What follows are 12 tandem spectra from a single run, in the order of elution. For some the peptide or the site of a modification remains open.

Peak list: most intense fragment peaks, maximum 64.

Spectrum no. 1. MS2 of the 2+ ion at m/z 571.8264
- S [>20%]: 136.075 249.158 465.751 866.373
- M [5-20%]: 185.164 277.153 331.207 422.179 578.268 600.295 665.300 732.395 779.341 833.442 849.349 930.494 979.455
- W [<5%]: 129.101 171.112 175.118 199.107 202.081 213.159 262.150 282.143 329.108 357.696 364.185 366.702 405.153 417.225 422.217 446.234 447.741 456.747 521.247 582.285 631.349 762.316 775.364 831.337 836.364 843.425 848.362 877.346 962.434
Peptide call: LVPTTGKDQR(me2)
Posterior probability: 60%
Other possibilities: something unlisted, probability 40%
Fragment matches: a2 = 185.164, b2 = 213.159, y2 = 331.207, y6-H2O 2+ = 357.696, y6 2+ = 366.702, y7 2+ = 417.225, y3 = 446.234, y8-H2O 2+ = 456.747, y8 2+ = 465.751, int(PTTGKD) = 600.295, y5 = 631.349, y6 = 732.395, y7 = 833.442, y8 = 930.494

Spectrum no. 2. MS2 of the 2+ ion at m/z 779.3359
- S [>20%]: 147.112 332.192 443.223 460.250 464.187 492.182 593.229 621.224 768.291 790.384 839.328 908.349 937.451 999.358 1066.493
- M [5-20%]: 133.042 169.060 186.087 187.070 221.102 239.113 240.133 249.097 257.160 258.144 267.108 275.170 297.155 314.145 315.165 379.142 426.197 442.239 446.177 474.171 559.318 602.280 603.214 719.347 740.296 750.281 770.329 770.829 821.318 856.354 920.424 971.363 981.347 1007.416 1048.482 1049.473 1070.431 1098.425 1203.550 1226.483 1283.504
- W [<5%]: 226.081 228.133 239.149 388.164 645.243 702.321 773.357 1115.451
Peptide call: AN(-nh3)GEHEFAC(cam)VQGQK
Posterior probability: 65%
Other possibilities: something unlisted, probability 35%
Fragment matches: Imm-C(cam) = 133.042, y1 = 147.112, b2 = 169.060, int(QG) = 186.087, int(GE) = 187.070, b3 = 226.081, int(VQ) = 228.133, int(EH-CO) = 239.113, int(EH-H2O) = 249.097, y2-H2O = 257.160, y2-NH3 = 258.144, int(EH) = 267.108, y2 = 275.170, int(QGQ) = 314.145, y3-NH3 = 315.165, y3 = 332.192, int(FAC(cam)) = 379.142, int(C(cam)VQ) = 388.164, y4-H2O = 442.239, y4-NH3 = 443.223, y4 = 460.250, a5 = 464.187, b5-H2O = 474.171, b5 = 492.182, y5 = 559.318, a6 = 593.229, y10 2+ = 602.280, b6-H2O = 603.214, b6 = 621.224, y6-NH3 = 702.321, y6 = 719.347, a7 = 740.296, b7-H2O = 750.281, b7 = 768.291, p-H2O 2+ = 770.329, p-NH3 2+ = 770.829, y7-NH3 = 773.357, y7 = 790.384, b8-H2O = 821.318, b8 = 839.328, y8-NH3 = 920.424, y8 = 937.451, a9 = 971.363, b9-H2O = 981.347, b9 = 999.358, y9-H2O = 1048.482, y9-NH3 = 1049.473, y9 = 1066.493, a10 = 1070.431, b10 = 1098.425, y10 = 1203.550, b11 = 1226.483, b12 = 1283.504

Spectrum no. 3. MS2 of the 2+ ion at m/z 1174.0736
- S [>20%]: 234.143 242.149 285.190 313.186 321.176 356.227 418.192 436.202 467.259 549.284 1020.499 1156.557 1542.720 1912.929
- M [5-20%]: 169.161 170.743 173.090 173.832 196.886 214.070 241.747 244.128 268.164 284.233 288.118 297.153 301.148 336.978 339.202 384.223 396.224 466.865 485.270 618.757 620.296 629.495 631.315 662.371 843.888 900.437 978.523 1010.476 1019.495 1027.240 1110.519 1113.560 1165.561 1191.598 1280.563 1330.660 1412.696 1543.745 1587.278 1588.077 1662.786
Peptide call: AGLAATAESYKQHNQDLIN(deam)SSK
Posterior probability: 99%
Explained intensity: 59% | Source protein: OmpA/MotB domain protein (Fjoh_2921, A5FFS2) | Location: 52-73
Fragment matches: int(AT) = 173.090, y2 = 234.143, b3 = 242.149, int(AAT) = 244.128, a4 = 285.190, int(AES) = 288.118, b4 = 313.186, y3 = 321.176, a5 = 356.227, b5 = 384.223, y4-H2O = 418.192, y4 = 436.202, b6-H2O = 467.259, b6 = 485.270, y5 = 549.284, y6 = 662.371, y9 = 1019.495, y10 = 1156.557, p-NH3 2+ = 1165.561, b12 = 1191.598, y12 = 1412.696, y14 = 1662.786

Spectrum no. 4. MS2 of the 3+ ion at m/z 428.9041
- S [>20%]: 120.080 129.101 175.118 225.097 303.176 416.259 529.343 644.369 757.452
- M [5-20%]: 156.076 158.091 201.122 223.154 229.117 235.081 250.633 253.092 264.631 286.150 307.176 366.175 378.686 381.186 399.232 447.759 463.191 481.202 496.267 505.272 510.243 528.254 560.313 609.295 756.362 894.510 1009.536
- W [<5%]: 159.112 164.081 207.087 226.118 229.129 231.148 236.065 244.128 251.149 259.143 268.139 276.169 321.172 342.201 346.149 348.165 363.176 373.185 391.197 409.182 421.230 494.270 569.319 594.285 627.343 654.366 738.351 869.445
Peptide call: FKN(deam)HIDIIGAR
Posterior probability: 99%
Explained intensity: 82% | Source protein: UvrABC system protein A (Fjoh_2429, A5FH69) | Location: 597-607
Fragment matches: Imm-F = 120.080, y1-NH3 = 158.091, y1 = 175.118, int(ID-CO) = 201.122, int(HI-CO) = 223.154, int(N(deam)H-CO) = 225.097, int(ID) = 229.117, y2-NH3 = 229.129, int(KN(deam)) = 244.128, int(HI) = 251.149, int(N(deam)H) = 253.092, b2-NH3 = 259.143, b4 2+ = 264.631, b2 = 276.169, y3-NH3 = 286.150, y3 = 303.176, b5 2+ = 321.172, int(IDI) = 342.201, int(N(deam)HI) = 366.175, b3-H2O = 373.185, b6 2+ = 378.686, int(KN(deam)H) = 381.186, b3 = 391.197, y4-NH3 = 399.232, y4 = 416.259, y8 2+ = 447.759, int(N(deam)HID) = 481.202, int(KN(deam)HI) = 494.270, y9-H2O 2+ = 496.267, y9 2+ = 505.272, b4-H2O = 510.243, b4 = 528.254, y5 = 529.343, y10-H2O 2+ = 560.313, y10 2+ = 569.319, y6-NH3 = 627.343, y6 = 644.369, b6-H2O = 738.351, b6 = 756.362, y7 = 757.452, b7 = 869.445, y8 = 894.510, y9 = 1009.536

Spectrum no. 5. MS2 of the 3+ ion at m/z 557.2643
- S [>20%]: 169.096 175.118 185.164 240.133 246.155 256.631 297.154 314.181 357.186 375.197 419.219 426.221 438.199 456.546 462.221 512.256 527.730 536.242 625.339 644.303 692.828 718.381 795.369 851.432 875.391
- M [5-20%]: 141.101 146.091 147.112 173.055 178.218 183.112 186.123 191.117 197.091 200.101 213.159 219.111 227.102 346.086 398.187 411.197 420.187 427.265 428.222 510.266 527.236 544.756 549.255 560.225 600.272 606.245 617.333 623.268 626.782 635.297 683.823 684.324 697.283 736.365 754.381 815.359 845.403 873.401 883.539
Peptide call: GDLPAQNVPEIHEAR, carrying an aluminium ion in place of three protons (+23.958 Da) at an undetermined site
Posterior probability: 90%
Source protein: Protein translocase subunit SecA (secA, A5F9W6) | Location: 1018-1032
Fragment matches: int(PA-CO) = 141.101, int(PA) = 169.096, b2 = 173.055, y1 = 175.118, int(AQ) = 200.101, y2 = 246.155, y4 2+ = 256.631, int(PAQ) = 297.154, y3-H2O = 357.186, y3 = 375.197, int(PAQN) = 411.197, y7 2+ = 438.199, y12 3+ = 462.221, int(PAQNV) = 510.266, y4 = 512.256, y9-NH3 2+ = 536.242, y9 2+ = 544.756, y10-NH3 2+ = 600.272, y5 = 625.339, y11-H2O 2+ = 635.297, y11 2+ = 644.303, y12-H2O 2+ = 683.823, y12 2+ = 692.828, y7 = 875.391

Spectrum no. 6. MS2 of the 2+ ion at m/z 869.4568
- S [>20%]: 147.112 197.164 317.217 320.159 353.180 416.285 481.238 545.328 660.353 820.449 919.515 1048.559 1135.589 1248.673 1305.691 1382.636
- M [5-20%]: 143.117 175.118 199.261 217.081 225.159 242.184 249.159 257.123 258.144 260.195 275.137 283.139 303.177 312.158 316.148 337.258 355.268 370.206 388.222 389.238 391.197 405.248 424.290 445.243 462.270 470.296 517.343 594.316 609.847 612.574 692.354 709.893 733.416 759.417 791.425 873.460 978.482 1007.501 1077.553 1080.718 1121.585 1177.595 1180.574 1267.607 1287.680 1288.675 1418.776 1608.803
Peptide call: KLLDSGSYNVN(deam)EVGLK via the M+1 peak
Posterior probability: 90%
Explained intensity: 32% | Source protein: Transcriptional regulator, AraC family (Fjoh_0941, A5FLE2) | Location: 244-259
Fragment matches: y1 = 147.112, b2-NH3 = 225.159, b2 = 242.184, y2 = 260.195, int(LDS) = 316.148, y3 = 317.217, b3-H2O = 337.258, b3 = 355.268, y4 = 416.285, b4 = 470.296, b9-NH3 2+ = 481.238, y5 = 545.328, y6 = 660.353, y7 = 759.417, y8 = 873.460, b9 = 978.482, b10 = 1077.553, y11 = 1180.574, y12 = 1267.607, y13 = 1382.636, y15 = 1608.803

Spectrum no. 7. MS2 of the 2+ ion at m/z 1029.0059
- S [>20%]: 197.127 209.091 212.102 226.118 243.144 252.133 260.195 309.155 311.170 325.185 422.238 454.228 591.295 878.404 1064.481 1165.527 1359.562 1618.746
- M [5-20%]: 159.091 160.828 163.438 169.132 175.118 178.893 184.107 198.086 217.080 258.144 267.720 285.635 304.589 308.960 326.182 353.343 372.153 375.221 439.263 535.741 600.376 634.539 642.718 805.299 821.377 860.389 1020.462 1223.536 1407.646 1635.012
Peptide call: (+26)-LGNKPNLETWGTESEDLK
Posterior probability: 85%
Other possibilities: something unlisted, probability 15%
Explained intensity: 60% | Source protein: Oxidoreductase domain protein (Fjoh_1166, A5FKS2) | Location: 260-277
Fragment matches: Imm-W = 159.091, a2 = 169.132, int(PN-CO) = 184.107, b2 = 197.127, int(PN) = 212.102, int(ES) = 217.080, int(NK) = 243.144, y2 = 260.195, b3 = 311.170, int(PNL) = 325.185, y3 = 375.221, b4-NH3 = 422.238, b4 = 439.263, int(PNLE) = 454.228, y5 = 591.295, y7 = 821.377, y8-H2O = 860.389, y8 = 878.404, y9 = 1064.481, y10 = 1165.527, y12 = 1407.646, y14 = 1618.746

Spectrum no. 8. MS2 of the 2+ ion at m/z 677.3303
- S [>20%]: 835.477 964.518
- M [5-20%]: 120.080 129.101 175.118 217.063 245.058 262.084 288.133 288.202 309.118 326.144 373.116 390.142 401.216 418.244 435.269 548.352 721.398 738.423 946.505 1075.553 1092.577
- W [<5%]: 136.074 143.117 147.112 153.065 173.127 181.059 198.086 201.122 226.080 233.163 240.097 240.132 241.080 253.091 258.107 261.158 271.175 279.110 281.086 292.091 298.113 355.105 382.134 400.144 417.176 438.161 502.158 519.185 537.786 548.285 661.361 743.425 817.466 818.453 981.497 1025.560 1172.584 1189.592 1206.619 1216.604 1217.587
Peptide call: M(ox)NQEPW(kyn)LFLR
Posterior probability: 90%
Explained intensity: 77% | Source protein: Electron transport protein SCO1/SenC (Fjoh_2416, A5FH72) | Location: 125-134
Fragment matches: Imm-F = 120.080, y1 = 175.118, b2-CH4SO = 198.086, int(LF-CO) = 233.163, int(QE-H2O) = 240.097, b2-NH3 = 245.058, int(QE) = 258.107, int(LF) = 261.158, b2 = 262.084, y2-NH3 = 271.175, int(PW(kyn)) = 288.133, y2 = 288.202, b3-CH4SO = 326.144, b3-NH3 = 373.116, b3 = 390.142, int(PW(kyn)L) = 401.216, int(EPW(kyn)) = 417.176, y6 2+ = 418.244, y3 = 435.269, b4-NH3 = 502.158, b4 = 519.185, y8-H2O 2+ = 537.786, int(PW(kyn)LF) = 548.285, y4 = 548.352, y5-NH3 = 721.398, y5 = 738.423, y6-NH3 = 818.453, y6 = 835.477, y7-H2O = 946.505, y7 = 964.518, y8-NH3 = 1075.553, y8 = 1092.577, y9-NH3 = 1189.592, y9 = 1206.619

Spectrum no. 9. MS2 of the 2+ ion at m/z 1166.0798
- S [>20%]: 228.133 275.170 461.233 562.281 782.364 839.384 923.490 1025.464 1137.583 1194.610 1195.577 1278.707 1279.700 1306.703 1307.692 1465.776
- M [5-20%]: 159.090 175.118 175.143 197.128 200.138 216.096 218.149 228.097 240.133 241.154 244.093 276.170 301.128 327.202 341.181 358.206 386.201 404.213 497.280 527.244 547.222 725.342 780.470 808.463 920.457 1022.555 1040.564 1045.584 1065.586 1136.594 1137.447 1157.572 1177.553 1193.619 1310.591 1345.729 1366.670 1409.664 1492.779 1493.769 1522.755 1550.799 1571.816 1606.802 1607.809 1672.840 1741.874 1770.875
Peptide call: (+26)-NSIRPTLDVNGIWGGYTGEGAK
Posterior probability: 85%
Other possibilities: something unlisted, probability 15%
Explained intensity: 58% | Source protein: Peptidase subfamily M20A peptidase dimerisation domain protein (Fjoh_1360, A5FK78) | Location: 298-319
Fragment matches: Imm-W = 159.090, y2-H2O = 200.138, y2 = 218.149, b2 = 228.097, int(GEG) = 244.093, y3 = 275.170, int(WGG) = 301.128, b3 = 341.181, y4-H2O = 386.201, y4 = 404.213, y5 = 461.233, b4 = 497.280, y6 = 562.281, y7 = 725.342, a7 = 780.470, y8 = 782.364, b7 = 808.463, y9 = 839.384, b8 = 923.490, b9 = 1022.555, y10 = 1025.464, b10 = 1136.594, p-NH3 2+ = 1157.572, y12-H2O = 1177.553, b11 = 1193.619, y12 = 1195.577, a12 = 1278.707, a12 isotope = 1279.700, b12 = 1306.703, b13 = 1492.779

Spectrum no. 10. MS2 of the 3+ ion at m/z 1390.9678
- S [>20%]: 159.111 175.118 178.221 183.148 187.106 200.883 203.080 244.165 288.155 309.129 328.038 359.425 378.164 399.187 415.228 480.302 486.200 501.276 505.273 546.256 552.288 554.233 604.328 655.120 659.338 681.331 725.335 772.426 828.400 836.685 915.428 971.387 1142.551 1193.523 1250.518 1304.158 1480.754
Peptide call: SVTEFLLIN(deam)HPLDC(cam)PIC(cam)DQAGEC(cam)DLQNLSFEHGNPK via the M+2 peak
Posterior probability: 85%
Other possibilities: something unlisted, probability 15%
Explained intensity: 55% | Source protein: NADH dehydrogenase subunit G (nuoG, A5FKK1) | Location: 96-131
Fragment matches: a2 = 159.111, b2 = 187.106, y2 = 244.165, b3 = 288.155, int(HGN) = 309.129, int(TEF) = 378.164, b4-H2O = 399.187, y4 = 415.228, int(PLDC(cam)) = 486.200, b5-H2O = 546.256, y5 = 552.288, b6-H2O = 659.338, y6 = 681.331, b7-H2O = 772.426, y7 = 828.400, y8 = 915.428, y10 = 1142.551, b13 = 1480.754

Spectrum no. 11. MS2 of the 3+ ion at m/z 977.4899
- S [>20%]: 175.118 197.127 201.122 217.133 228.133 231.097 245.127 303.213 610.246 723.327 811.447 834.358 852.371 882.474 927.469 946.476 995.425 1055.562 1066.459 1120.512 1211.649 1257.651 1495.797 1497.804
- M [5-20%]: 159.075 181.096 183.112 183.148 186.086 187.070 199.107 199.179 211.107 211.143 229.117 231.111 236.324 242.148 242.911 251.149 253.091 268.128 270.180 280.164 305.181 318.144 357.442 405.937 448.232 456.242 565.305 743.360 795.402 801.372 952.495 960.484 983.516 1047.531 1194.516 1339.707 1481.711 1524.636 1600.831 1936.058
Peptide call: EVEHDIEE(me)AQQIGVQGVPFFVFDRK
Posterior probability: 85%
Other possibilities: something unlisted, probability 15%
Explained intensity: 51% | Source protein: DSBA oxidoreductase (Fjoh_2718, A5FGC4) | Location: 164-188
Fragment matches: int(QG) = 186.086, int(VP) = 197.127, a2 = 201.122, b2-H2O = 211.107, int(PF-CO) = 217.133, int(VQ) = 228.133, b2 = 229.117, int(QI) = 242.148, int(PF) = 245.127, int(HD) = 253.091, int(IGV) = 270.180, y2 = 303.213, y4 = 565.305, b5 = 610.246, b6 = 723.327, y6 = 811.447, b7-H2O = 834.358, b7 = 852.371, b8 = 995.425, y8 = 1055.562, b9 = 1066.459, b10 = 1194.516, y10 = 1211.649, y11 = 1339.707, y13 = 1495.797

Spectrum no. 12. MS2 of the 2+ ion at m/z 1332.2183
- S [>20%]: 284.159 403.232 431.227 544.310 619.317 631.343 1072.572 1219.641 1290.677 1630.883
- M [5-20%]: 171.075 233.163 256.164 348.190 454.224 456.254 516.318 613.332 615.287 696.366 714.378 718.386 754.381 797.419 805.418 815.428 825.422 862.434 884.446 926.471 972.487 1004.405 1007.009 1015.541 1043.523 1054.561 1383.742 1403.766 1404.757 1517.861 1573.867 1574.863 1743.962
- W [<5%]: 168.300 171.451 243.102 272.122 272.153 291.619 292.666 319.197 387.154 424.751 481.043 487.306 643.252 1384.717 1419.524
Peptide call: (+26)-SGLFISTTSIGGLIAFPLGSVYHATK
Posterior probability: 90%
Explained intensity: 80% | Source protein: Short-chain dehydrogenase/reductase SDR (Fjoh_1309, A5FKC8) | Location: 123-148
Fragment matches: b2 = 171.075, a3 = 256.164, b3 = 284.159, y3 = 319.197, int(FIS) = 348.190, a4 = 403.232, b4 = 431.227, y4 = 456.254, a5 = 516.318, b5 = 544.310, b6-H2O = 613.332, y5 = 619.317, b6 = 631.343, b7-H2O = 714.378, y6 = 718.386, y7 = 805.418, b8-H2O = 815.428, y8 = 862.434, b10-H2O = 1015.541, y10-H2O = 1054.561, y10 = 1072.572, y11 = 1219.641, y12 = 1290.677, y13 = 1403.766, y13 isotope = 1404.757, y15 = 1573.867, y15 isotope = 1574.863, y16 = 1630.883, y17 = 1743.962

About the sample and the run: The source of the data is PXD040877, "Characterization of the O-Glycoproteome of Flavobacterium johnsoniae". The biological material was derived from Flavobacterium johnsoniae UW101. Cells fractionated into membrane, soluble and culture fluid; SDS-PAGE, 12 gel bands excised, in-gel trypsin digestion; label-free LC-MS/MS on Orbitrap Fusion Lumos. Sample details: strain: UW101; material: soluble fraction; extract: SDS-PAGE gel bands, trypsin digest. The proteins underwent trypsin digestion. Source instrument: Orbitrap Fusion Lumos.